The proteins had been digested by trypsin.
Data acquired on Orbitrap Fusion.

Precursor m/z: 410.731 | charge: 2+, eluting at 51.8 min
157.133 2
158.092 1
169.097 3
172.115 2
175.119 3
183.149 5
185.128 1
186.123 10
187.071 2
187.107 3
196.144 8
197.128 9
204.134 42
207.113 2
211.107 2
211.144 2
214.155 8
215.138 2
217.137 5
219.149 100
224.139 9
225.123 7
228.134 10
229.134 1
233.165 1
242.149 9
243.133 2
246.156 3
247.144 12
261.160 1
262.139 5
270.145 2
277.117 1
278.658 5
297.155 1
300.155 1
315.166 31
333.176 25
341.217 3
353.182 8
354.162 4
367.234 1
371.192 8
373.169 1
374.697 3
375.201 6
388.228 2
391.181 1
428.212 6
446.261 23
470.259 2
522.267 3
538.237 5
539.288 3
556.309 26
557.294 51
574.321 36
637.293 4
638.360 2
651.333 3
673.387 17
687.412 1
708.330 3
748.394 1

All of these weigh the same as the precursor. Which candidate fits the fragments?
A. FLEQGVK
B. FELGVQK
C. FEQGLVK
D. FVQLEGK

Choice D (FVQLEGK).

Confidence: 0.99
Ions assigned: {"186.123": "y(2)-H2O", "187.071": "EG internal", "187.107": "y(2)-NH3", "204.134": "y(2)", "214.155": "QL-CO internal", "215.138": "LE-CO internal", "219.149": "a(2)", "225.123": "LE-H2O internal", "228.134": "VQ internal", "229.134": "b(2)-H2O", "242.149": "QL internal", "243.133": "LE internal", "247.144": "b(2)", "278.658": "y(5)-H2O^2+", "300.155": "LEG internal", "315.166": "y(3)-H2O", "333.176": "y(3)", "341.217": "VQL internal", "353.182": "QLE-H2O internal", "371.192": "QLE internal", "375.201": "b(3)", "428.212": "QLEG internal", "446.261": "y(4)", "470.259": "VQLE internal", "556.309": "y(5)-H2O", "557.294": "y(5)-NH3", "574.321": "y(5)", "673.387": "y(6)"}